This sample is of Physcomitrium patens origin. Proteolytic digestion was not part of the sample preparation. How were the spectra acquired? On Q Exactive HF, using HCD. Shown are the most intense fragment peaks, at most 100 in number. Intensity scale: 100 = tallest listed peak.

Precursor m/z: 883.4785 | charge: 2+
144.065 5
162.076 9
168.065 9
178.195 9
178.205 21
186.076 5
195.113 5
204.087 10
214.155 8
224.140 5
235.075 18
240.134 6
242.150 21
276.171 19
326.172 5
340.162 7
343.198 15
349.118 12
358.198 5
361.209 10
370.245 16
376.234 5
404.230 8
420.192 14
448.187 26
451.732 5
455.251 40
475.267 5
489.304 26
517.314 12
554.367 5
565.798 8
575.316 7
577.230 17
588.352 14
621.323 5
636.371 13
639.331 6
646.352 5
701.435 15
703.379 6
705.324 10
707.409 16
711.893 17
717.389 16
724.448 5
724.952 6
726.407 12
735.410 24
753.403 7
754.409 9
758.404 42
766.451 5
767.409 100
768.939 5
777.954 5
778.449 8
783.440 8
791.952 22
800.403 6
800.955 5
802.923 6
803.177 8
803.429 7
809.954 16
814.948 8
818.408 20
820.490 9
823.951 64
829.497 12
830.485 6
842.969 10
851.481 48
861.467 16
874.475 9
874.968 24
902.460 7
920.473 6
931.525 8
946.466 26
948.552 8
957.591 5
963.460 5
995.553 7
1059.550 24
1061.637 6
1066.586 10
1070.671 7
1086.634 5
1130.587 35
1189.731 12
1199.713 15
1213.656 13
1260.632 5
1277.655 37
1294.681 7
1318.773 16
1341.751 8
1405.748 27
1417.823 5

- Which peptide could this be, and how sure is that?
  1. M[Oxidation]SNVEKIQLAFKQIT (confidence 99%)

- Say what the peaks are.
  361.21 [y3]; 489.30 [y4]; 636.37 [y5]; 707.41 [y6]; 820.49 [y7]; 948.55 [y8]; 1061.64 [y9]; 1189.73 [y10]; 1318.77 [y11]; 766.45 [y13^2+]; 809.95 [y14^2+]; 235.08 [b2]; 349.12 [b3]; 448.19 [b4]; 577.23 [b5]; 705.32 [b6]; 818.41 [b7]; 946.47 [b8]; 1059.55 [b9]; 1130.59 [b10]; 565.80 [b10^2+]; 1277.66 [b11]; 639.33 [b11^2+]; 1405.75 [b12]; 703.38 [b12^2+]; 767.41 [b13^2+]; 823.95 [b14^2+]; 343.20 [y3-H2O]; 931.53 [y8-NH3]; 800.96 [y14-H2O^2+]; 754.41 [b7-CH4SO]; 800.40 [b7-H2O]; 995.55 [b9-CH4SO]; 1066.59 [b10-CH4SO]; 1213.66 [b11-CH4SO]; 1260.63 [b11-NH3]; 1341.75 [b12-CH4SO]; 758.40 [b13-H2O^2+]; 814.95 [b14-H2O^2+]; 420.19 [a4]; 851.48 [p-CH4SO^2+]; 874.48 [p-H2O^2+]; 874.97 [p-NH3^2+]; 214.16 [int. IQ-CO]; 242.15 [int. IQ]; 276.17 [int. FK]; 370.25 [int. KIQ]; 404.23 [int. FKQ]; 475.27 [int. AFKQ]; 517.31 [int. FKQI]

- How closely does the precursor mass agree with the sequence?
  The calculated m/z comes out at 883.4795, for an error of -1.1 ppm.

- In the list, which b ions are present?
  b2, b3, b4, b5, b6, b7, b8, b9, b10, b11, b12, b13 and b14.

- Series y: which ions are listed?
  y3, y4, y5, y6, y7, y8, y9, y10, y11, y13 and y14.

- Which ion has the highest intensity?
  Ion b13^2+ is the peak at m/z 767.409: the first 13 residues (MSNVEKIQLAFKQ), charge 2+.